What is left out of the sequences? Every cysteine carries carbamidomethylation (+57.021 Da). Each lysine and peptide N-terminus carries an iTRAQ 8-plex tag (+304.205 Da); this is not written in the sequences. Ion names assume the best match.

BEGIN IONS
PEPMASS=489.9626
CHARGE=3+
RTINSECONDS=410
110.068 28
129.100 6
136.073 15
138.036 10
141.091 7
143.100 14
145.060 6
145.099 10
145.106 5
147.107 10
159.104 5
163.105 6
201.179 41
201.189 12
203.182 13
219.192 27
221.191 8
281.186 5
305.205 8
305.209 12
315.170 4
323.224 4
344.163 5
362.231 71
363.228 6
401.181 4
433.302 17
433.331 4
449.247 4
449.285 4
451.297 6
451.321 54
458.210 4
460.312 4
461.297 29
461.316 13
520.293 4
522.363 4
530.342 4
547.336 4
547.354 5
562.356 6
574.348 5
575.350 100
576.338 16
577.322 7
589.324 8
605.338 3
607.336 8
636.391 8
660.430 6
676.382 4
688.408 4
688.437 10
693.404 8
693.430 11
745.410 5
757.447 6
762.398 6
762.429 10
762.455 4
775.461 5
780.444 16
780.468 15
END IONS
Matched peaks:
y1 +K	451.32
y3 +GQ	636.39
y4 +G	693.43
y5 +S	780.44
b1 +G	362.23
b2 +V	461.30
b3 +N	575.35
b4 +I	688.44
b5 +S	775.46
y2-17	562.36
y4-17	676.38
y5-18	762.43
b5-18	757.45
a2	433.30
a3	547.35
a4	660.43
int. SG	145.06
Assignment: GVNISGGQK (prob. 65%) / GVNLSGGQK (prob. 30%)
Mass alone cannot separate the I and L versions.

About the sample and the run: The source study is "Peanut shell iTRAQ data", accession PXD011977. Sample species: Arachis hypogaea. Conditions of this sample: run type: fraction series; material: shell; extract: high-pH reversed-phase peptide fraction; itraq channels: mixed treatment conditions. Protease used: trypsin. Recorded on TripleTOF 5600.